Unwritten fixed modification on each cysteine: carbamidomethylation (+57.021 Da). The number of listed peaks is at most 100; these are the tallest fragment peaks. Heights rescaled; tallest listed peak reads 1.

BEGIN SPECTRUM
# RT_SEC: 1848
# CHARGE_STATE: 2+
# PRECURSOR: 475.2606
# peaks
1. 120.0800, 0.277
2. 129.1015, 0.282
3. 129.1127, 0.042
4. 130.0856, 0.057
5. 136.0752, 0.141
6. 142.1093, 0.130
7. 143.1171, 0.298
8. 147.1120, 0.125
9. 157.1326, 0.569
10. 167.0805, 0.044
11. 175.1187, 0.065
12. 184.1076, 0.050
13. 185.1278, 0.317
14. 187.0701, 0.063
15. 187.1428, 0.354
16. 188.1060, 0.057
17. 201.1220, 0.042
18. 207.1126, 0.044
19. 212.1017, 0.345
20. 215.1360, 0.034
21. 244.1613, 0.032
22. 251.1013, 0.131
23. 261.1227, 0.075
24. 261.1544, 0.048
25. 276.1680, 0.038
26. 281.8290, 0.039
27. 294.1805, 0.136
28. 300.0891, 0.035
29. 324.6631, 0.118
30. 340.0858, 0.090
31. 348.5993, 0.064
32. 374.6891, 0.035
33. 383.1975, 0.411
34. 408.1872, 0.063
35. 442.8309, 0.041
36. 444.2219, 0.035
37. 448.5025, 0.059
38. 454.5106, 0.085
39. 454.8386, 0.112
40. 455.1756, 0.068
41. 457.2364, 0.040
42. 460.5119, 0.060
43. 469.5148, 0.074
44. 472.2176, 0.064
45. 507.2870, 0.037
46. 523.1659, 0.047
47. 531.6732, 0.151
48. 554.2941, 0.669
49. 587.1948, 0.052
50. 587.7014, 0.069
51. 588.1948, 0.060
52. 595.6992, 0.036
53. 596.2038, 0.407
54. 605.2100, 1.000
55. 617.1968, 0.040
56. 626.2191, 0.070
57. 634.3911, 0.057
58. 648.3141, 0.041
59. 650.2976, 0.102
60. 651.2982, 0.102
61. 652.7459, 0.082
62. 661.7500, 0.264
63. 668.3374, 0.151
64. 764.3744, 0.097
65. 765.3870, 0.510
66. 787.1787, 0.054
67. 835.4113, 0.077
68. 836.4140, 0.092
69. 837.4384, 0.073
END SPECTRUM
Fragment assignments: 147.1120: y(1), 294.1805: y(2), 457.2364: y(3), 554.2941: y(4), 668.3374: y(5), 765.3870: y(6), 383.1975: y(6)++, 836.4140: y(7), 185.1278: b(2), 129.1015: y(1)-H2O, 130.0856: y(1)-NH3, 276.1680: y(2)-H2O, 374.6891: y(6)-NH3++, 157.1326: a(2), 408.1872: internal PYF, 472.2176: internal PNPY, 120.0800: imm. F, 136.0752: imm. Y
Candidates, best first:
  IAPNPYFK (0.99)
Modifications: none; Calculated monoisotopic mass: 948.5069 Da; Matched intensity: 41%; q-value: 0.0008; Protein: DZF domain-containing protein (zfr-1, E9RKC7); Residues: 75-82; Precursor neutral mass: 948.507 Da; Residues the ladder does not order: none

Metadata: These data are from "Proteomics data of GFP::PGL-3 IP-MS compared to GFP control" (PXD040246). The sample analysed here came from Caenorhabditis elegans. Digestion: trypsin. Mass spectrometer: Orbitrap Exploris 480. Fragmentation method: HCD.